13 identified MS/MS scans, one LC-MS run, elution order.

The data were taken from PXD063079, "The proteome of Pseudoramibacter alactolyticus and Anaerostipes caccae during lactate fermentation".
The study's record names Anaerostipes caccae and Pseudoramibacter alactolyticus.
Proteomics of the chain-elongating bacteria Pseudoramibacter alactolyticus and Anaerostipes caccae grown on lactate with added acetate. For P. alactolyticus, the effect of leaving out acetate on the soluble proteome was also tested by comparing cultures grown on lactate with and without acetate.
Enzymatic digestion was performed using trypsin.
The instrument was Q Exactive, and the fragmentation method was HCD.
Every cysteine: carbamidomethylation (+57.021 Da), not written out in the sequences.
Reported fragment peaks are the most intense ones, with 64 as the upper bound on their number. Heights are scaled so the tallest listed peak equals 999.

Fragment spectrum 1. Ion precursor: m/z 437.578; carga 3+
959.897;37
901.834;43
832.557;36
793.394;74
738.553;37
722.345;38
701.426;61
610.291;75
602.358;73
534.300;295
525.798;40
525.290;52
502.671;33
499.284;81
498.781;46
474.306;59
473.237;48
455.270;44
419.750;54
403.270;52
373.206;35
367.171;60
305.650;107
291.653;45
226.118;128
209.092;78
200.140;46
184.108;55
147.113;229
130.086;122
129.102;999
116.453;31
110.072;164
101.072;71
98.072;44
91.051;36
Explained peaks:
147.113: y1 +K
403.270: y4 +GAK
474.306: y5 +A
602.358: y6 +Q
701.426: y7 +V
419.750: y8^2 +H
455.270: y9^2 +A
498.781: y10^2 +S
534.300: y11^2 +A
473.237: b5
610.291: b6 +H
305.650: b6^2
129.102: y1-18
130.086: y1-17
525.290: y11-18^2
525.798: y11-17^2
226.118: b2-18
200.140: int. KA
367.171: int. ASAH
101.072: Imm-Q
110.072: Imm-H
Candidates, best first:
1. DKASAHVQAGAKK (confidence 99%)

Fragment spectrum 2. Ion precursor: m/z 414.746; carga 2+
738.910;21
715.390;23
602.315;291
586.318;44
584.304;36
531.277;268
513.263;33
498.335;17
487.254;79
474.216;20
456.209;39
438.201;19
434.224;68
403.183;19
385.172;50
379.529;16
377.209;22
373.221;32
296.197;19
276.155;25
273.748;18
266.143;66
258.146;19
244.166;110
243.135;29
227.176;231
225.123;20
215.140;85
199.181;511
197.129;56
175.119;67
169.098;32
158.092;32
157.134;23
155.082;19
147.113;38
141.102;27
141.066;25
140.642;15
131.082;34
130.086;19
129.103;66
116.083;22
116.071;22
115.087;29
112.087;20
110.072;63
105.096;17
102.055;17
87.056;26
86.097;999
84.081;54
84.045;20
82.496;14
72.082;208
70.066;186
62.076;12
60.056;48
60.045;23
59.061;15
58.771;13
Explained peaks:
147.113: y1 +K
276.155: y2 +E
434.224: y4 +GT
531.277: y5 +P
266.143: y5^2
602.315: y6 +A
227.176: b2 +LI
129.103: y1-18
130.086: y1-17
258.146: y2-18
513.263: y5-18
584.304: y6-18
199.181: a2
141.102: int. AP-28
155.082: int. PG
169.098: int. AP
385.172: int. PGTE
70.066: Imm-P
84.045: Imm-E-18
84.081: Imm-K-17
86.097: Imm-L/I
102.055: Imm-E
Candidates, best first:
1. LIAPGTEK (confidence 99%)

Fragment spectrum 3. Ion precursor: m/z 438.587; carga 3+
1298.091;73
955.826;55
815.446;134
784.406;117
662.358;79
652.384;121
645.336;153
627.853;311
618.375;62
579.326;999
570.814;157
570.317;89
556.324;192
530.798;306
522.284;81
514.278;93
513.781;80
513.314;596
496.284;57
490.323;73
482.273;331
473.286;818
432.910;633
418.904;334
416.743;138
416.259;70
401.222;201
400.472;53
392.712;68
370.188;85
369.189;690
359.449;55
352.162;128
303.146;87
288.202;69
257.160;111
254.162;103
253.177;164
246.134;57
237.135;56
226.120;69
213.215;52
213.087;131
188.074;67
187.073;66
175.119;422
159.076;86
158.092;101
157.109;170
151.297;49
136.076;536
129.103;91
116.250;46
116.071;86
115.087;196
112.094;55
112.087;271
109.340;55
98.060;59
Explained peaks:
175.119: y1 +R
288.202: y2 +L
416.259: y3 +Q
513.314: y4 +P
257.160: y4^2
416.743: y6^2 +YR
473.286: y7^2 +I
530.798: y8^2 +D
579.326: y9^2 +P
254.162: b2 +RP
369.189: b3 +D
482.273: b4 +I
645.336: b5 +Y
401.222: b6^2 +R
513.781: b8^2 +PQ
570.317: b9^2 +L
157.109: y1-18
158.092: y1-17
496.284: y4-17
652.384: y5-17
815.446: y6-17
522.284: y8-17^2
570.814: y9-17^2
237.135: b2-17
352.162: b3-17
784.406: b6-17
392.712: b6-17^2
432.910: precursor-17^3
213.087: int. PD
226.120: int. PQ
112.087: Imm-R-17
136.076: Imm-Y
514.278: b8^2 iso1
Candidates, best first:
1. RPDIYRPQLR (confidence 99%)

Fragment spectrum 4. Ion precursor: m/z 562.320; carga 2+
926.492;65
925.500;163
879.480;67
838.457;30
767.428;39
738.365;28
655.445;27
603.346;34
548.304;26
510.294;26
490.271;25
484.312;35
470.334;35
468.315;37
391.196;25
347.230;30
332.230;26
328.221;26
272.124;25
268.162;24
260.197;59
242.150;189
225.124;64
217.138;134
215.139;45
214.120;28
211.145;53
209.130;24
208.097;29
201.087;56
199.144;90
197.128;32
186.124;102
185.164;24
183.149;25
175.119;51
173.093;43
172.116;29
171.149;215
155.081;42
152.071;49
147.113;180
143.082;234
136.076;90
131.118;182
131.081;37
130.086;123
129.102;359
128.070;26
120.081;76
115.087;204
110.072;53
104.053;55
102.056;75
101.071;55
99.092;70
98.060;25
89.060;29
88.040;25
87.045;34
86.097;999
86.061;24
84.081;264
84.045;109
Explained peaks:
147.113: y1 +K
260.197: y2 +L
347.230: y3 +S
510.294: y4 +Y
767.428: y7 +GTV
925.500: y9 +SA
199.144: b2 +VV
129.102: y1-18
130.086: y1-17
171.149: a2
84.081: Imm-K-17
86.097: Imm-L/I
136.076: Imm-Y
Candidates, best first:
1. VVSAGTVYSLK (confidence 90%)

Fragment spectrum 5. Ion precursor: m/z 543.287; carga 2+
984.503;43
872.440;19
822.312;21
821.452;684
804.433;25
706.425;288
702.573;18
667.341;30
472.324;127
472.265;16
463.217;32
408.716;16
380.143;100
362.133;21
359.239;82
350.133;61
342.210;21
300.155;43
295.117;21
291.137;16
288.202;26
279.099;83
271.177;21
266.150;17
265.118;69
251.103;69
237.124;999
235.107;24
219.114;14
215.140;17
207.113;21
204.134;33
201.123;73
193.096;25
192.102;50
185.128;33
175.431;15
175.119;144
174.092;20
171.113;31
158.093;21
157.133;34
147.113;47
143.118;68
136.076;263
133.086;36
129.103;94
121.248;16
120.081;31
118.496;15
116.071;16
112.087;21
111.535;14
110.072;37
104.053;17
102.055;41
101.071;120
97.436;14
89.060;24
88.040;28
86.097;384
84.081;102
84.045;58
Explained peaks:
175.119: y1 +R
288.202: y2 +L
359.239: y3 +A
472.324: y4 +I
706.425: y6 +YA
821.452: y7 +D
265.118: b2 +TY
380.143: b3 +D
158.093: y1-17
271.177: y2-17
342.210: y3-17
804.433: y7-17
362.133: b3-18
237.124: a2
157.133: int. AI-28
185.128: int. AI
207.113: int. YA-28
235.107: int. YA
251.103: int. YD-28
279.099: int. YD
350.133: int. DYA
463.217: int. DYAI
86.097: Imm-L/I
88.040: Imm-D
112.087: Imm-R-17
136.076: Imm-Y
Candidates, best first:
1. TYDYAIALR (confidence 99%)

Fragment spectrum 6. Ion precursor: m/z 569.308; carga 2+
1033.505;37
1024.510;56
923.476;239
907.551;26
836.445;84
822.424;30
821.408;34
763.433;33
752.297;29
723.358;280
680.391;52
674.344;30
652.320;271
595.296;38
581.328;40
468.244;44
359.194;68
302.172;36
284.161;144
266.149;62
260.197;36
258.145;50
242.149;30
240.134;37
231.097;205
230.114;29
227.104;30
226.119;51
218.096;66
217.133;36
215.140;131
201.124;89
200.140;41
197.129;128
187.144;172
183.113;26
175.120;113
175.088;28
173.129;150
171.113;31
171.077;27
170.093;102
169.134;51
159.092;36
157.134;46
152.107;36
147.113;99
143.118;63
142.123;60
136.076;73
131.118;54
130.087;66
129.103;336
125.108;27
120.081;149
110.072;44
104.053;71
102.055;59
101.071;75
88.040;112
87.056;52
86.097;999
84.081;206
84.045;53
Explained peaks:
175.120: y1 +R
595.296: y4 +AYW
652.320: y5 +G
723.358: y6 +A
836.445: y7 +L
923.476: y8 +S
215.140: b2 +LT
302.172: b3 +S
197.129: b2-18
284.161: b3-18
187.144: a2
173.129: int. SL-28
183.113: int. SL-18
201.124: int. SL
242.149: int. LAG
86.097: Imm-L/I
136.076: Imm-Y
159.092: Imm-W
Candidates, best first:
1. LTSLAGAYWR (confidence 99%)

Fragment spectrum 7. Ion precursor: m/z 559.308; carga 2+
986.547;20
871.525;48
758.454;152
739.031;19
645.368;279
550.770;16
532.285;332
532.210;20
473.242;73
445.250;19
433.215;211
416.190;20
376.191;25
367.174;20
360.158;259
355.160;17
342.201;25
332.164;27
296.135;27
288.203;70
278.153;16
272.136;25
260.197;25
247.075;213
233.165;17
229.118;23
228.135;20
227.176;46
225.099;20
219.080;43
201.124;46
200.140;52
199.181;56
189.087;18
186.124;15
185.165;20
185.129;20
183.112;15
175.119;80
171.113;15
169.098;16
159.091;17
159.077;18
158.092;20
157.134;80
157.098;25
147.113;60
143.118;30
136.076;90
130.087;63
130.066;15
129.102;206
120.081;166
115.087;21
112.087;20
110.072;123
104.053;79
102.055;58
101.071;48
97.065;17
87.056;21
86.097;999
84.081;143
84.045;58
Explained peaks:
175.119: y1 +R
376.191: y4 +SGG
433.215: y5 +G
532.285: y6 +V
645.368: y7 +I
758.454: y8 +L
871.525: y9 +I
247.075: b2 +MD
360.158: b3 +I
473.242: b4 +L
158.092: y1-17
272.136: y3-17
416.190: y5-17
219.080: a2
332.164: a3
445.250: a4
129.102: int. VG-28
157.098: int. VG
199.181: int. IL-28
201.124: int. DI-28
227.176: int. IL
229.118: int. DI
342.201: int. DIL
86.097: Imm-L/I
104.053: Imm-M
112.087: Imm-R-17
Candidates, best first:
1. MDILIVGSGGR (confidence 99%)

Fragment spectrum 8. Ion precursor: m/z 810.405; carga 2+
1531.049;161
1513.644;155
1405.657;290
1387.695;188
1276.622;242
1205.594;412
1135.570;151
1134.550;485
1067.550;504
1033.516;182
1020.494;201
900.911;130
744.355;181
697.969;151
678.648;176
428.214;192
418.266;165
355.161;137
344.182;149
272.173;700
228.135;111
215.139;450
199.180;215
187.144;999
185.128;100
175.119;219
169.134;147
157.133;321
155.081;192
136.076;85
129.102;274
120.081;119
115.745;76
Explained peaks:
418.266: y4
1033.516: y9
1134.550: y10 +T
1205.594: y11 +A
1276.622: y12 +A
1405.657: y13 +E
215.139: b2 +TI
344.182: b3 +E
129.102: y1-18
187.144: a2
Candidates, best first:
1. TIEAATEEEVEATVK (confidence 90%)

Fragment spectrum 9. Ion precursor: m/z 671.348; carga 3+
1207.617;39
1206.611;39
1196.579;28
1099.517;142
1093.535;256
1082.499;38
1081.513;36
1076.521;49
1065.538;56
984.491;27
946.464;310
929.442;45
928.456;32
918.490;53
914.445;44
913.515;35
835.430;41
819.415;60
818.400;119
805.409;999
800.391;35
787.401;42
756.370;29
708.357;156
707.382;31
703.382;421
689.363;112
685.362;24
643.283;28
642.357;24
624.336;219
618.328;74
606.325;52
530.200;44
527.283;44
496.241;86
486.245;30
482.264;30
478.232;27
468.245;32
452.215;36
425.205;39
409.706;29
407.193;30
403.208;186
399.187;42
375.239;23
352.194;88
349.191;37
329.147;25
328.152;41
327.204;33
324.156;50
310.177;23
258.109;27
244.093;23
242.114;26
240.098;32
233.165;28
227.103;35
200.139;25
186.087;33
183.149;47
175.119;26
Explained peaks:
349.191: y3 +MAK
606.325: y6 +GSL
703.382: y7 +P
352.194: y7^2
913.515: y9 +PI
186.087: b2 +AN
707.382: b7
984.491: b10 +GGY
1099.517: b11 +D
1196.579: b12 +P
200.139: y2-18
1081.513: b11-18
1082.499: b11-17
242.114: int. PGS
Candidates, best first:
1. ANSAIIHGGYDPIPGSLMAK (confidence 90%)
Likely co-fragmented peptide: KFVNEAEQFIPPETAKY (3+, m/z 671.01): y2 310.177, b3 375.239, y4 482.264, b5 618.328, b6 689.363, y6 708.357, y7 805.409, b7 818.400, y8 918.490, b8 946.464, b9 1093.535, b10 1206.611

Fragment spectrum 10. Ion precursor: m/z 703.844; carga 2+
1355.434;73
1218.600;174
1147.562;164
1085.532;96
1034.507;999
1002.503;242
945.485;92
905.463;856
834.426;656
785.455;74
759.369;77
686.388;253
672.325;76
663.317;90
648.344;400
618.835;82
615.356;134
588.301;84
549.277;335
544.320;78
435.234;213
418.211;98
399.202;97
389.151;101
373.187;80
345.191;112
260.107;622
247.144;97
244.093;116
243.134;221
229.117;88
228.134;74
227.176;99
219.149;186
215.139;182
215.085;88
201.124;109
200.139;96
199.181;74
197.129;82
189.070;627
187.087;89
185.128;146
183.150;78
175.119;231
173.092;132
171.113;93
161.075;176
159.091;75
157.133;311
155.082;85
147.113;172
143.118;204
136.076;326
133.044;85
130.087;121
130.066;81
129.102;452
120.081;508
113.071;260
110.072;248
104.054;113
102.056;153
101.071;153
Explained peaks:
175.119: y1 +R
435.234: y3 +PY
549.277: y4 +N
648.344: y5 +V
834.426: y6 +W
905.463: y7 +A
1034.507: y8 +E
189.070: b2 +GM
260.107: b3 +A
373.187: b4 +I
418.211: y3-17
161.075: a2
157.133: int. AI-28
185.128: int. AI
215.139: int. IE-28
243.134: int. IE
102.056: Imm-E
104.054: Imm-M
136.076: Imm-Y
159.091: Imm-W
Candidates, best first:
1. GMAIEAWVNPYR (confidence 90%)

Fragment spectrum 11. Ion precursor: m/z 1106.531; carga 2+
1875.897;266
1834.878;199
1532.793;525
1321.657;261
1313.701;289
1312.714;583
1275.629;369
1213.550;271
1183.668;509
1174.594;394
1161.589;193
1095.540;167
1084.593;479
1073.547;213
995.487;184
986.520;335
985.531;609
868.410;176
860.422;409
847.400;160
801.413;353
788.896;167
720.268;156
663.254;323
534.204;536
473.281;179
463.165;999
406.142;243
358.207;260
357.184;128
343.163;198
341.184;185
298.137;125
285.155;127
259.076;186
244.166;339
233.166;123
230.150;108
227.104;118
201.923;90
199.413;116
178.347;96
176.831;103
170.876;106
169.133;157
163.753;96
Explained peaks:
244.166: y2 +PK
358.207: y3 +N
801.413: y7
985.531: y9 +AI
1084.593: y10 +V
1183.668: y11 +V
1312.714: y12 +E
1532.793: y14 +GY
341.184: y3-17
259.076: b2-17
406.142: b3-17
463.165: b4-17
534.204: b5-17
663.254: b6-17
720.268: b7-17
343.163: int. IND
Candidates, best first:
1. QM(+15.99)FGAEGYEVVAINDLTNPK (confidence 90%)

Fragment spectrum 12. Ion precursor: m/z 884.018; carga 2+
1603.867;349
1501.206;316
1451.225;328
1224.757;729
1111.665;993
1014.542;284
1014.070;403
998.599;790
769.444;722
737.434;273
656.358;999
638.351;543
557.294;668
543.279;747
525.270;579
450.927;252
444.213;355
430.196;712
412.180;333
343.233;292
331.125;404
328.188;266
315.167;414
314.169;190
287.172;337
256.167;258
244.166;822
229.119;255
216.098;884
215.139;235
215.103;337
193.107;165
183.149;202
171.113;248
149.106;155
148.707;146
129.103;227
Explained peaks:
244.166: y2 +PK
343.233: y3 +V
998.599: y10
1111.665: y11 +I
1224.757: y12 +I
216.098: b3 +SGA
315.167: b4 +V
430.196: b5 +D
543.279: b6 +I
656.358: b7 +I
769.444: b8 +I
129.103: y1-18
412.180: b5-18
525.270: b6-18
638.351: b7-18
287.172: a4
171.113: int. AV
215.103: int. VD
229.119: int. DI
256.167: int. AAL
328.188: int. VDI
Candidates, best first:
1. SGAVDIIIVDSVAALVPK (confidence 90%)

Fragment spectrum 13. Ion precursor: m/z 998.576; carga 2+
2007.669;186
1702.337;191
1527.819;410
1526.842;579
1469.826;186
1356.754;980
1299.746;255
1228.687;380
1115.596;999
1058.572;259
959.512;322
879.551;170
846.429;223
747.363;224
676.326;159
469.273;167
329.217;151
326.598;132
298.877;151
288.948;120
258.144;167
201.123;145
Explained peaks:
676.326: y5
747.363: y6 +A
846.429: y7 +V
959.512: y8 +L
1058.572: y9 +V
1115.596: y10 +G
1228.687: y11 +I
1299.746: y12 +A
1356.754: y13 +G
1469.826: y14 +L
1526.842: y15 +G
201.123: b2 +SI
258.144: b3 +G
Candidates, best first:
1. SIGVIGLGAIGVLVANICNR (confidence 99%)